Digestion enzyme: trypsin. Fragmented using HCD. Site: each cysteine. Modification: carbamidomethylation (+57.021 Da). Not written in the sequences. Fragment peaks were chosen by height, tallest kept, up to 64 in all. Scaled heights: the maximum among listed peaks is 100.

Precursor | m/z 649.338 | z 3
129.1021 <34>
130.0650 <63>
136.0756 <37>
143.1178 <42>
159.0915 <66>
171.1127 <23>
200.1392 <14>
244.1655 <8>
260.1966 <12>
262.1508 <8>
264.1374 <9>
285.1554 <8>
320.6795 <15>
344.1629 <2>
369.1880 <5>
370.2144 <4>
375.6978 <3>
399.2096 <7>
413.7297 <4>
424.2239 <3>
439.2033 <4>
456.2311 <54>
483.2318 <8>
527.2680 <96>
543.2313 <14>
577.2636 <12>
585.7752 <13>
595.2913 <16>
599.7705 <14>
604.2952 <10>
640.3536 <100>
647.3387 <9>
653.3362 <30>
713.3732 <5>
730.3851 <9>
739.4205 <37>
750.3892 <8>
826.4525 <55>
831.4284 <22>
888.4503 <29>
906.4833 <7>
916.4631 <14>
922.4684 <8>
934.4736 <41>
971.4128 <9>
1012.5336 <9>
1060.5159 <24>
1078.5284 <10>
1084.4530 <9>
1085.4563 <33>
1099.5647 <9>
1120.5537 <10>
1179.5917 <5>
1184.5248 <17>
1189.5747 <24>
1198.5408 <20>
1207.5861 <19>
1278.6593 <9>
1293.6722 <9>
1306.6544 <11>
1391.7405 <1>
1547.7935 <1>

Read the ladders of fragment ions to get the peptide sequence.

The precursor's neutral mass is 1944.992 Da, given m/z 649.338 and charge 3+.

The y series goes from the C-terminus, and its starting value is water plus a proton (19.018):
y2 262.1508: +243.1330 = a gap consistent with D + K, or R + S
y3 399.2096: +137.0588 = H
y4 456.2311: +57.0215 = G
y5 527.2680: +71.0369 = A
y6 640.3536: +113.0856 = L/I
y7 739.4205: +99.0669 = V
y8 826.4525: +87.0320 = S
y9 1012.5336: +186.0811 = W
y10 1099.5647: +87.0311 = S
y12 1293.6722: +194.1075 = perhaps P + P
Between the last y ion and the whole peptide (MH+): 652.33 = a gap (residues unknown)

For the b series, read from the N-terminus and start from a proton (1.007):
b2 171.1127: +170.1054 = a gap consistent with A + V, or G + L/I
b3 285.1554: +114.0427 = N
b(n) 653.3362: +368.1808 = a gap (residues unknown)
b(n) 750.3892: +97.0530 = P
b(n) 934.4736: +184.0844 = a gap consistent with P + S
b(n) 1120.5537: +186.0801 = W
b(n) 1207.5861: +87.0324 = S
b(n) 1306.6544: +99.0683 = V
b(n) 1547.7935: +241.1391 = a gap consistent with L/I + Q
What remains between the final b ion and the whole peptide (MH+, less water)? 380.20 = a gap (residues unknown)

From b 750.3892, y 1099.5647 and the neutral mass: 97.05 = P

Result: [170.1054 Da]N[368.1808 Da]PPSWSVLAGH[243.1330 Da], incomplete where a mass is shown. Mass does not tell L from I, so L stands for either.

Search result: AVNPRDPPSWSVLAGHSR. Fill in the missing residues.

170.1054 Da is AV, whose residues add up to 170.106.
368.1808 Da is PRD, whose residues add up to 368.181.
243.1330 Da is SR, whose residues add up to 243.133.
Calculated mass 1944.992 Da; observed 1944.992 Da.

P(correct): 0.99
Marked peaks:
ion	m/z
y(6)	640.35
y(5)	527.27
immonium W	159.09
y(8)	826.45
y(4)	456.23
a(2)	143.12
b(9)	934.47
y(7)	739.42
b(6)	653.34
y(16)^2	888.45
b(11)-H2O	1189.57
b(2)	171.11
y(15)^2	831.43
b(11)	1207.59
b(11)-H2O^2	595.29
y(6)^2	320.68
b(9)-H2O	916.46
b(12)	1306.65
b(10)	1120.55
b(11)^2	604.30
y(9)	1012.53
y(10)	1099.56
y(5)^2	264.14
y(12)^2	647.34
a(12)	1278.66
y(12)	1293.67
internal-NPRD	483.23
y(2)	262.15
b(3)	285.16
b(7)	750.39
y(3)	399.21
a(9)	906.48
internal-PRD	369.19
y(11)-NH3	1179.59
y(7)^2	370.21
y(4)-NH3	439.20
y(8)^2	413.73
b(8)^2	424.22
b(7)^2	375.70
b(15)	1547.79